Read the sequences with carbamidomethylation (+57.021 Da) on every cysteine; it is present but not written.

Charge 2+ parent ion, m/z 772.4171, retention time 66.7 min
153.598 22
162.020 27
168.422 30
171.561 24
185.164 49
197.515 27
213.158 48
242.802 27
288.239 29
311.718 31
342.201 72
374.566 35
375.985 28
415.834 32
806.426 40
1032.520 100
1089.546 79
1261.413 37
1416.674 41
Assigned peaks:
806.426	y7
1032.520	y9
1089.546	y10
213.158	b2
342.201	b3
185.164	a2
Candidates:
1. LVELGPEGFAGWLR [strong, 90%]
Modifications: none
Elemental formula: C73H110N18O19
Matched intensity: 50%
Bond coverage: 5 of 13
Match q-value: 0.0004
Neutral mass: 1542.820 Da
Residues whose order the peaks leave open: L1-V2, P6-E7, G8-R14

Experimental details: The sample was prepared from Mycolicibacterium smegmatis. For digestion, trypsin was used. MS instrument: Orbitrap Fusion Lumos | fragmentation: HCD.